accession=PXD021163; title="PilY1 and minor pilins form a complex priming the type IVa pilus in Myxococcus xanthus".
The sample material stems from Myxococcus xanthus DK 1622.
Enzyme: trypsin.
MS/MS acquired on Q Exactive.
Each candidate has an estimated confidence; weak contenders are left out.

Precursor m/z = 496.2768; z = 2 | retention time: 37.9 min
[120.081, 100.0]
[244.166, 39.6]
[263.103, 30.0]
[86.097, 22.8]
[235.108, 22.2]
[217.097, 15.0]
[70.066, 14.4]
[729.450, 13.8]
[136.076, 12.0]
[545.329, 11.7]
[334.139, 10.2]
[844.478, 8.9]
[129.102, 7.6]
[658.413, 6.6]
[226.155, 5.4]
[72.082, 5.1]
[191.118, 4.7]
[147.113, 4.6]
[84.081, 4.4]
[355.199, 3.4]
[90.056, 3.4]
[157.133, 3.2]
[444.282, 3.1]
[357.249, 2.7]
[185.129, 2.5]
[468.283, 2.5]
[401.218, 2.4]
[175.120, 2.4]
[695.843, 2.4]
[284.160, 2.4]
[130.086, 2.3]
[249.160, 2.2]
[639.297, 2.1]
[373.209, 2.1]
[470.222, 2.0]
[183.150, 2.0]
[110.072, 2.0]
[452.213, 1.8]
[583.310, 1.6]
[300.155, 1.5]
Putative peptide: FDALTSLPK, probability 0.90
Chemical formula: C46H74N10O14; Theoretical neutral mass: 990.5386 Da; Mass error: +0.5 ppm; Bond coverage: 8 of 8; Neutral mass: 990.539 Da
Fragment matches: 70.066 (immonium P) | 84.081 (immonium K-NH3) | 86.097 (immonium L/I) | 120.081 (immonium F) | 129.102 (y1-H2O) | 130.086 (y1-NH3) | 147.113 (y1) | 157.133 (int AL-CO) | 185.129 (int AL) | 226.155 (y2-H2O) | 235.108 (a2) | 244.166 (y2) | 263.103 (b2) | 300.155 (int DAL) | 334.139 (b3) | 357.249 (y3) | 373.209 (int ALTS) | 444.282 (y4) | 545.329 (y5) | 658.413 (y6) | 729.450 (y7) | 844.478 (y8)